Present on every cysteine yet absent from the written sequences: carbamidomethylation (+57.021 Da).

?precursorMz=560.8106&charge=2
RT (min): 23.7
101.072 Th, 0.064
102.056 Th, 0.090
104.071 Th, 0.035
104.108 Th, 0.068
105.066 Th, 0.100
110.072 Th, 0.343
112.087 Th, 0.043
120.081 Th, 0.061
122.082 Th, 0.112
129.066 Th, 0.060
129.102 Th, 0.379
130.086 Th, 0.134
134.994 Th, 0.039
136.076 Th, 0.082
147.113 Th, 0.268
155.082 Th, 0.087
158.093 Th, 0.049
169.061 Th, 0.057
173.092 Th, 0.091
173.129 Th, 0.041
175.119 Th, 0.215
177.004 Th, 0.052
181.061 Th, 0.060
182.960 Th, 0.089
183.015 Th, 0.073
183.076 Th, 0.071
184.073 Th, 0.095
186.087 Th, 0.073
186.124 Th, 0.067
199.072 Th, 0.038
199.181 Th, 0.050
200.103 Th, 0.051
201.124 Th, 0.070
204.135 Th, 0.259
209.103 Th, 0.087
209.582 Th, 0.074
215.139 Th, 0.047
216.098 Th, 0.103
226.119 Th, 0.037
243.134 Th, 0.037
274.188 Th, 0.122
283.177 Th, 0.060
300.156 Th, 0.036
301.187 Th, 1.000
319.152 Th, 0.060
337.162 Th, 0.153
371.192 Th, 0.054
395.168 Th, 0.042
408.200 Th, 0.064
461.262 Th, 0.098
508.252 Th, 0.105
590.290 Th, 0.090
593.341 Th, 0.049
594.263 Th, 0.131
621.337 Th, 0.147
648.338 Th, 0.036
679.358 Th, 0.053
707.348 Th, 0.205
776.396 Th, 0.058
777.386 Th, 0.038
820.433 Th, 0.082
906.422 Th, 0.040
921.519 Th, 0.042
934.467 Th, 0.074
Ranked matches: {"AQHAGELIPGK": "99%"}
Mods: none
Elemental formula: C49H81N15O15
Theoretical neutral mass: 1119.6037 Da
Matched intensity: 61%
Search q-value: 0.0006
Observed mass: 1119.607 Da
Residues the ladder does not order: A1-Q2, G5-E6
Labelled peaks:
  147.113 y1
  204.135 y2
  301.187 y3
  921.519 y9
  461.262 y9^2
  200.103 b2
  337.162 b3
  408.200 b4
  594.263 b6
  707.348 b7
  820.433 b8
  129.102 y1-H2O
  130.086 y1-NH3
  186.124 y2-H2O
  283.177 y3-H2O
  183.076 b2-NH3
  319.152 b3-H2O
  129.066 int(AG)
  155.082 int(PG)
  209.103 int(HA)
  215.139 int(EL-CO)
  243.134 int(EL)
  300.156 int(GEL)
  371.192 int(AGEL)
  395.168 int(HAGE)
  101.072 immonium Q
  102.056 immonium E
  110.072 immonium H

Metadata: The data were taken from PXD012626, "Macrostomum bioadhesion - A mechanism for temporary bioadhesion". Sample organism: Macrostomum lignano. Sample details: strain: DV1. Enzyme used for proteolysis: trypsin. Instrument = Q Exactive; fragmentation = HCD.